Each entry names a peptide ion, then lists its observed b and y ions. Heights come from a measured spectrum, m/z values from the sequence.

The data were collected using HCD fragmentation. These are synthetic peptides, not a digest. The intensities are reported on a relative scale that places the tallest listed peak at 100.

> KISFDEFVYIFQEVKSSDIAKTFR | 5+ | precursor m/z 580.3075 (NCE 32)
MZ=175.119 height=34 ion=y1
MZ=322.187 height=8 ion=y2
MZ=368.229 height=20 ion=y6^2
MZ=423.235 height=12 ion=y3
MZ=476.287 height=7 ion=b4
MZ=503.607 height=15 ion=y13^3
MZ=512.775 height=8 ion=y9^2
MZ=551.330 height=9 ion=y4
MZ=552.630 height=82 ion=y14^3
MZ=576.822 height=25 ion=y10^2
MZ=590.325 height=56 ion=y15^3
MZ=591.314 height=23 ion=b5
MZ=622.367 height=12 ion=y5
MZ=626.356 height=22 ion=y11^2
MZ=644.679 height=60 ion=y16^3
MZ=677.702 height=11 ion=y17^3
MZ=690.878 height=27 ion=y12^2
MZ=720.356 height=47 ion=b6
MZ=754.907 height=36 ion=y13^2
MZ=828.441 height=100 ion=y14^2
MZ=867.425 height=50 ion=b7
MZ=884.983 height=21 ion=y15^2
MZ=966.493 height=26 ion=b8
MZ=966.515 height=26 ion=y16^2
MZ=1024.542 height=14 ion=y9
MZ=1152.637 height=7 ion=y10

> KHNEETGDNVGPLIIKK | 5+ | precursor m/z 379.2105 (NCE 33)
MZ=147.113 height=79 ion=y1
MZ=194.650 height=4 ion=y3^2
MZ=237.842 height=14 ion=y6^3
MZ=247.117 height=2 ion=b6^3
MZ=255.127 height=6 ion=b4^2
MZ=256.850 height=2 ion=y7^3
MZ=266.161 height=37 ion=b2
MZ=275.208 height=100 ion=y2
MZ=307.734 height=7 ion=y5^2
MZ=319.648 height=16 ion=b5^2
MZ=356.260 height=74 ion=y6^2
MZ=370.172 height=21 ion=b6^2
MZ=380.204 height=80 ion=b3
MZ=384.771 height=96 ion=y7^2
MZ=388.292 height=62 ion=y3
MZ=398.683 height=25 ion=b7^2
MZ=434.305 height=3 ion=y8^2
MZ=456.196 height=67 ion=b8^2
MZ=501.376 height=63 ion=y4
MZ=509.247 height=9 ion=b4
MZ=513.218 height=22 ion=b9^2
MZ=614.460 height=48 ion=y5
MZ=638.289 height=15 ion=b5
MZ=711.513 height=5 ion=y6
MZ=739.337 height=4 ion=b6
MZ=768.534 height=6 ion=y7
MZ=796.358 height=5 ion=b7
MZ=911.385 height=17 ion=b8

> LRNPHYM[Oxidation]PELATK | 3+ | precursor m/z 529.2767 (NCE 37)
MZ=147.113 height=48 ion=y1
MZ=248.160 height=36 ion=y2
MZ=270.192 height=13 ion=b2
MZ=309.677 height=50 ion=b5^2
MZ=319.198 height=15 ion=y3
MZ=329.692 height=6 ion=y6^2
MZ=384.235 height=34 ion=b3
MZ=391.209 height=53 ion=b6^2
MZ=432.282 height=17 ion=y4
MZ=464.727 height=100 ion=b7^2
MZ=481.288 height=14 ion=b4
MZ=513.253 height=2 ion=b8^2
MZ=561.324 height=6 ion=y5
MZ=577.774 height=93 ion=b9^2
MZ=618.347 height=100 ion=b5
MZ=634.316 height=30 ion=b10^2
MZ=658.377 height=65 ion=y6
MZ=669.835 height=9 ion=b11^2
MZ=781.410 height=26 ion=b6
MZ=805.412 height=3 ion=y7
MZ=928.446 height=31 ion=b7
MZ=968.476 height=2 ion=y8

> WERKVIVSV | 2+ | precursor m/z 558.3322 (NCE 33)
MZ=118.086 height=19 ion=y1
MZ=205.118 height=100 ion=y2
MZ=304.187 height=8 ion=y3
MZ=316.129 height=5 ion=b2
MZ=350.200 height=9 ion=b5^2
MZ=406.742 height=26 ion=b6^2
MZ=456.277 height=39 ion=b7^2
MZ=472.230 height=8 ion=b3
MZ=499.793 height=16 ion=b8^2
MZ=600.325 height=13 ion=b4
MZ=699.394 height=45 ion=b5
MZ=800.535 height=7 ion=y7
MZ=812.478 height=83 ion=b6
MZ=911.546 height=63 ion=b7
MZ=929.578 height=6 ion=y8
MZ=998.578 height=8 ion=b8

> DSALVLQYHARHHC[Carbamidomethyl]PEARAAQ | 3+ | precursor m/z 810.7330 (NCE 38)
MZ=147.076 height=31 ion=y1
MZ=203.066 height=38 ion=b2
MZ=218.114 height=4 ion=y2
MZ=274.103 height=97 ion=b3
MZ=387.187 height=71 ion=b4
MZ=486.256 height=22 ion=b5
MZ=514.264 height=6 ion=b9^2
MZ=516.289 height=52 ion=y5
MZ=520.241 height=5 ion=y9^2
MZ=666.821 height=11 ion=y11^2
MZ=702.339 height=20 ion=y12^2
MZ=742.384 height=67 ion=y7
MZ=770.869 height=44 ion=y13^2
MZ=852.400 height=65 ion=y14^2
MZ=902.415 height=36 ion=y8
MZ=916.430 height=49 ion=y15^2
MZ=972.972 height=100 ion=y16^2
MZ=1022.506 height=66 ion=y17^2
MZ=1039.474 height=28 ion=y9
MZ=1079.048 height=16 ion=y18^2
MZ=1114.566 height=7 ion=y19^2
MZ=1176.533 height=24 ion=y10

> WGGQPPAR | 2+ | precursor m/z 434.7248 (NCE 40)
MZ=175.119 height=64 ion=y1
MZ=220.634 height=5 ion=y4^2
MZ=244.108 height=10 ion=b2
MZ=246.156 height=4 ion=y2
MZ=301.130 height=22 ion=b3
MZ=343.209 height=21 ion=y3
MZ=440.262 height=100 ion=y4
MZ=568.320 height=9 ion=y5
MZ=625.342 height=24 ion=y6
MZ=682.363 height=93 ion=y7

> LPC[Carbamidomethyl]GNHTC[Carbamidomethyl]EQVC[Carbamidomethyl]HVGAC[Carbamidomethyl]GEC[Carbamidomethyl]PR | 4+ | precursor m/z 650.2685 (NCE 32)
MZ=175.119 height=4 ion=y1
MZ=211.144 height=2 ion=b2
MZ=272.172 height=10 ion=y2
MZ=340.153 height=1 ion=b6^2
MZ=389.652 height=3 ion=y6^2
MZ=425.171 height=2 ion=y7^2
MZ=432.202 height=11 ion=y3
MZ=503.216 height=4 ion=y9^2
MZ=561.245 height=3 ion=y4
MZ=571.745 height=13 ion=y10^2
MZ=599.242 height=3 ion=b10^2
MZ=618.266 height=19 ion=y5
MZ=648.777 height=1 ion=b11^2
MZ=651.760 height=9 ion=y11^2
MZ=686.278 height=1 ion=y17^3
MZ=701.295 height=5 ion=y12^2
MZ=724.293 height=1 ion=y18^3
MZ=743.300 height=2 ion=y19^3
MZ=765.324 height=6 ion=y13^2
MZ=778.297 height=16 ion=y6
MZ=796.643 height=7 ion=y20^3
MZ=797.321 height=7 ion=b13^2
MZ=828.994 height=5 ion=y21^3
MZ=829.845 height=5 ion=y14^2
MZ=849.334 height=13 ion=y7
MZ=906.356 height=100 ion=y8
MZ=909.861 height=9 ion=y15^2
MZ=960.384 height=2 ion=y16^2
MZ=1005.424 height=30 ion=y9
MZ=1142.483 height=9 ion=y10
MZ=1302.514 height=6 ion=y11

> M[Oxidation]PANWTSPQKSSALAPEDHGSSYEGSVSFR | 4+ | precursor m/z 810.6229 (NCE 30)
MZ=175.119 height=24 ion=y1
MZ=245.095 height=16 ion=b2
MZ=316.133 height=15 ion=b3
MZ=409.219 height=10 ion=y3
MZ=652.341 height=35 ion=y6
MZ=656.799 height=23 ion=y12^2
MZ=714.313 height=16 ion=y13^2
MZ=717.302 height=7 ion=b6
MZ=780.368 height=7 ion=y22^3
MZ=781.384 height=26 ion=y7
MZ=804.334 height=8 ion=b7
MZ=812.719 height=17 ion=y23^3
MZ=827.361 height=100 ion=y15^2
MZ=862.879 height=33 ion=y16^2
MZ=863.383 height=38 ion=b24^3
MZ=875.412 height=14 ion=y25^3
MZ=919.421 height=21 ion=y17^2
MZ=937.439 height=11 ion=y26^3
MZ=944.447 height=18 ion=y8
MZ=954.940 height=11 ion=y18^2
MZ=975.453 height=8 ion=y27^3
MZ=998.456 height=23 ion=y19^2
MZ=1031.479 height=21 ion=y9
MZ=1031.483 height=21 ion=y29^3
MZ=1041.972 height=28 ion=y20^2
MZ=1106.019 height=12 ion=y21^2
MZ=1118.511 height=24 ion=y10
MZ=1157.541 height=7 ion=b10
MZ=1175.533 height=49 ion=y11
MZ=1218.575 height=9 ion=y23^2
MZ=1312.592 height=19 ion=y12
MZ=1653.714 height=20 ion=y15

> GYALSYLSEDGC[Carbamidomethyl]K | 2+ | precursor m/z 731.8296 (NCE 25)
MZ=147.113 height=3 ion=y1
MZ=221.092 height=31 ion=b2
MZ=292.129 height=78 ion=b3
MZ=307.143 height=3 ion=y2
MZ=364.165 height=9 ion=y3
MZ=405.213 height=10 ion=b4
MZ=479.192 height=8 ion=y4
MZ=486.211 height=1 ion=y8^2
MZ=492.245 height=10 ion=b5
MZ=529.727 height=2 ion=y9^2
MZ=586.269 height=4 ion=y10^2
MZ=608.234 height=9 ion=y5
MZ=621.787 height=4 ion=y11^2
MZ=655.309 height=7 ion=b6
MZ=695.266 height=54 ion=y6
MZ=703.319 height=1 ion=y12^2
MZ=768.393 height=5 ion=b7
MZ=808.351 height=40 ion=y7
MZ=855.425 height=1 ion=b8
MZ=971.414 height=47 ion=y8
MZ=984.467 height=1 ion=b9
MZ=1058.446 height=100 ion=y9
MZ=1099.494 height=1 ion=b10
MZ=1171.530 height=29 ion=y10
MZ=1242.567 height=16 ion=y11
MZ=1316.546 height=1 ion=b12